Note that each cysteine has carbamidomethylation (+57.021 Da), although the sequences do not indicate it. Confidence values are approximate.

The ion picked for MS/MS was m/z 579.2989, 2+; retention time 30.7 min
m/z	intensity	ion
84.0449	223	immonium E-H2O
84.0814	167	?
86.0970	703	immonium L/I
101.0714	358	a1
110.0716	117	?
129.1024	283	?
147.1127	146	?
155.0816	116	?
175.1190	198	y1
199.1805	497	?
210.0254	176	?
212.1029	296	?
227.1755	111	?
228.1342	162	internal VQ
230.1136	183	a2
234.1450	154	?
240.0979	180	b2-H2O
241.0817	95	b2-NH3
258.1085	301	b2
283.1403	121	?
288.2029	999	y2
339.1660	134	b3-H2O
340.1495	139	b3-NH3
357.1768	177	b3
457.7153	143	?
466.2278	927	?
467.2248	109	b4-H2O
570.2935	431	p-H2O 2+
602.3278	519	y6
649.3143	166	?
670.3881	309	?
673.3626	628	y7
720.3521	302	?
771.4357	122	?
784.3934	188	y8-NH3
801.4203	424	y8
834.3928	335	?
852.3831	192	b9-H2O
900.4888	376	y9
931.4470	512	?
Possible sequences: {"QEVQAGAADIR": "almost certain"}
PTMs: none
Precursor mass error: -0.3 ppm
Matched intensity: 57%
Cleavages seen: 6 of 10
Observed mass: 1156.583 Da

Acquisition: Organism: Homo sapiens. The sample: material: lung tissue; clinical group: lung adenocarcinoma tumor; method: nanoLC-MS/MS, Q Exactive Plus, data-dependent, label-free. These are HCD spectra.